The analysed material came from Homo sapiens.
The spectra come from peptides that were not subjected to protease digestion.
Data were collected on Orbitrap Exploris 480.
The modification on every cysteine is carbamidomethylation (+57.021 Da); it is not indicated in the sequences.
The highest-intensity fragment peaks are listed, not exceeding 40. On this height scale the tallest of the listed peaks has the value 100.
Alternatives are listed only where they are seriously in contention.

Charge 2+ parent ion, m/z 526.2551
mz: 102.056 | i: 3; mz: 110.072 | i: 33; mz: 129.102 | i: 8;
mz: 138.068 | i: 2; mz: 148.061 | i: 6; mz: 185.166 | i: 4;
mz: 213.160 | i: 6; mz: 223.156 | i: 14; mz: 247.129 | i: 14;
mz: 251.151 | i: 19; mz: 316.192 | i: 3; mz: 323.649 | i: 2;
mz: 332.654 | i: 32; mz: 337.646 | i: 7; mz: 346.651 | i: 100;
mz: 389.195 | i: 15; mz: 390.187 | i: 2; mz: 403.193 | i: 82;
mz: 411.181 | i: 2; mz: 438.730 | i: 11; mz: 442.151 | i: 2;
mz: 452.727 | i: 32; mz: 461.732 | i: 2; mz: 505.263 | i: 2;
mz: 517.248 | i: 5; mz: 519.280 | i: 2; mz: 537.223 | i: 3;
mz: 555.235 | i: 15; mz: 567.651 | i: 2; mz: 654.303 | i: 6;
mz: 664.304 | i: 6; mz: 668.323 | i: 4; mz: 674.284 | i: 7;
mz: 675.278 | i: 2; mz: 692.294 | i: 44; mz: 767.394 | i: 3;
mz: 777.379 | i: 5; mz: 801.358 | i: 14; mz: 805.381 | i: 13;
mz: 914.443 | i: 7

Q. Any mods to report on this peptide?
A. None to report.

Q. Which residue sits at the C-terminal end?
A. Glutamate, written E.

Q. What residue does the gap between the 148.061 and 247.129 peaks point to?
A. A gap of 99.068 fits valine (V), residue mass 99.068.

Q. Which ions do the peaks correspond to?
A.
| m/z | ion |
|---|---|
| 148.061 | y1 +E |
| 247.129 | y2 +V |
| 801.358 | y7 |
| 914.443 | y8 +L |
| 251.151 | b2 +HL |
| 411.181 | b3 +C |
| 555.235 | b5 +GS |
| 692.294 | b6 +H |
| 346.651 | b6^2 |
| 805.381 | b7 +L |
| 403.193 | b7^2 |
| 452.727 | b8^2 +V |
| 537.223 | b5-18 |
| 674.284 | b6-18 |
| 337.646 | b6-18^2 |
| 223.156 | a2 |
| 664.304 | a6 |
| 777.379 | a7 |
| 517.248 | precursor-18^2 |
| 185.166 | internal LV-28 |
| 213.160 | internal LV |
| 442.151 | internal CGSH |
| 102.056 | imm E |
| 110.072 | imm H |

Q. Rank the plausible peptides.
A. HLCGSHLVE
Probability: 99%

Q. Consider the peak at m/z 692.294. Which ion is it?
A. The annotation at m/z 692.294 is b6, which stands for the first 6 residues (HLCGSH), charge 1+.

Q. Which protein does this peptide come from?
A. Insulin, isoform 2 (INS-IGF2, F8WCM5), residues 29 to 37 (not unique: other genes encoding it, 1).